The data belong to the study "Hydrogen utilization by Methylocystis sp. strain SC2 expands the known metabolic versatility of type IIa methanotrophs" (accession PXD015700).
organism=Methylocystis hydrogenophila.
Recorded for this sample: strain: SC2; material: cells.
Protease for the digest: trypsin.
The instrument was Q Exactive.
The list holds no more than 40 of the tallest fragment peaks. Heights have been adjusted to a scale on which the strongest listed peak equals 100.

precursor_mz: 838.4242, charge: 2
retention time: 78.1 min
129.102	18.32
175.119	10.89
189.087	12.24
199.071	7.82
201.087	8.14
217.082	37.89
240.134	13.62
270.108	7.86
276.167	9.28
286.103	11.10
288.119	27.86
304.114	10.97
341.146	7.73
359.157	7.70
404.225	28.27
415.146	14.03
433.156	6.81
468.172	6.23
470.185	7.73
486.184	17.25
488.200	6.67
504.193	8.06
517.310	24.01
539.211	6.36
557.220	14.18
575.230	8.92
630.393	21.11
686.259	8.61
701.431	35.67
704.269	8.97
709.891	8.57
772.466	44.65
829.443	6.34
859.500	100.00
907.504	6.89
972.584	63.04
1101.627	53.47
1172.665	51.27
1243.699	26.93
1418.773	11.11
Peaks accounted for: y1 +R 175.12, y2 +T 276.17, y3 +Q 404.23, y4 +I 517.31, y5 +L 630.39, y6 +A 701.43, y7 +A 772.47, y8 +S 859.50, y9 +L 972.58, y10 +E 1101.63, y11 +A 1172.67, y12 +A 1243.70, b2 +SE 217.08, b3 +S 304.11, b4 +E 433.16, b5 +A 504.19, b6 +A 575.23, b7 +E 704.27, b2-H2O 199.07, b3-H2O 286.10, b4-H2O 415.15, b5-H2O 486.18, b6-H2O 557.22, b7-H2O 686.26, a2 189.09, internal-EA 201.09, internal-SEA-H2O 270.11, internal-SEA 288.12, internal-SEAA 359.16
Candidates, best first: {"SESEAAELSAALIQTR": "99%"}
Chemical formula: C69H118N20O28 | Calculated mass: 1674.8424 Da | Precursor error: -5.1 ppm | Explained intensity: 87%